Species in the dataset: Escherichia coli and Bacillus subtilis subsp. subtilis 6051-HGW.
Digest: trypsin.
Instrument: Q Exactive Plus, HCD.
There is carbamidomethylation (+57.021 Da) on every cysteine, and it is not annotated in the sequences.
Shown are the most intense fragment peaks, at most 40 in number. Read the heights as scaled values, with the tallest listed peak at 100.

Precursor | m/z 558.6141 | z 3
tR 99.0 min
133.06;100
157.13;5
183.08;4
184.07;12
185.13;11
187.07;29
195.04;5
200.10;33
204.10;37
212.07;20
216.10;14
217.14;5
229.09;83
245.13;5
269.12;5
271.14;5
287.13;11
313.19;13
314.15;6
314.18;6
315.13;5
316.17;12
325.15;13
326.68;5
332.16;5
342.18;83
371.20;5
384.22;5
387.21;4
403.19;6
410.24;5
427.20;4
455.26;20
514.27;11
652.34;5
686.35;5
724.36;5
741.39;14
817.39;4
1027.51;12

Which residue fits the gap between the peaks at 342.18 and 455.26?
Gap of 113.08 observed, consistent with residue mass 113.08 for leucine or isoleucine (L/I).

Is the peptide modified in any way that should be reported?
None.

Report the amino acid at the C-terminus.
Asparagine (N)

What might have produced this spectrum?
NNILSQASQAMLAQAN (0.99)

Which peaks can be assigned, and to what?
  133.06 y1
  157.13 internal-LA-28
  185.13 internal-LA
  187.07 y2-17
  200.10 internal-QA
  204.10 y2
  212.07 b2-17
  216.10 internal-SQ
  217.14 internal-ML-28
  229.09 b2
  245.13 internal-ML
  269.12 internal-SQA-18
  271.14 internal-AQA
  287.13 internal-SQA
  313.19 internal-LAQ
  314.15 y3-18
  314.18 a3
  315.13 y3-17
  316.17 internal-AML
  325.15 b3-17
  332.16 y3
  342.18 b3
  384.22 internal-LAQA
  387.21 internal-AMLA
  403.19 y4
  455.26 b4
  652.34 b6-18
  724.36 b7-17
  741.39 b7
  1027.51 b10

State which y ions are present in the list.
y1, y2, y3 and y4.

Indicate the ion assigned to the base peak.
m/z 133.06 = y1; the last residue (N), charge 1+.

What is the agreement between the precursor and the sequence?
Calculated m/z 558.6140 implies an error of +0.1 ppm.